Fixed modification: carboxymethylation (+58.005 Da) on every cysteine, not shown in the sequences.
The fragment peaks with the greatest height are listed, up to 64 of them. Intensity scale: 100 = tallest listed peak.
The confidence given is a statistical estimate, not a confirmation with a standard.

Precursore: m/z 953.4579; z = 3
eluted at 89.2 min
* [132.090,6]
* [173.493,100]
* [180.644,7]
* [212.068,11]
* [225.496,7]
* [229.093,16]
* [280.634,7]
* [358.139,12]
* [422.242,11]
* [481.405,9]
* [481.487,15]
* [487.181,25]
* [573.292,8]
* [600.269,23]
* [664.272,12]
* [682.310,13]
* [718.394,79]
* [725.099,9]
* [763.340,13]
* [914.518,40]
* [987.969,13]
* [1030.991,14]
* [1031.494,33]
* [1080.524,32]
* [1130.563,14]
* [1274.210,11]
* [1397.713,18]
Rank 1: NNEELVVSASCKEPEQEPVPAQFQK 90%
Mods: only the fixed ones | Calculated monoisotopic mass: 2857.3440 Da | Mass error: +2.8 ppm | Explained intensity: 59% | Cleavages seen: 10 of 24 | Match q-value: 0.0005 | Source protein: Zinc finger protein 512 (ZNF512, Q96ME7) | Position in protein: 530-554 | Species: Homo sapiens | Measured neutral mass: 2857.352 Da
Labelled peaks: 422.242: y3, 718.394: y6, 914.518: y8, 1397.713: y12, 1030.991: y18^2, 1080.524: y19^2, 229.093: b2, 358.139: b3, 487.181: b4, 600.269: b5, 212.068: b2-NH3, 682.310: b6-NH3, 1031.494: y18^2 isotope

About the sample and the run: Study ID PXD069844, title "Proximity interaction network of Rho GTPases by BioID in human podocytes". The analysed material came from Homo sapiens. Conditions of this sample: material: immortalized podocytes, streptavidin pulldown; treatment: BioID bait Cdc42; genotype: wild type. The protease here was trypsin. The instrument used was Orbitrap Fusion.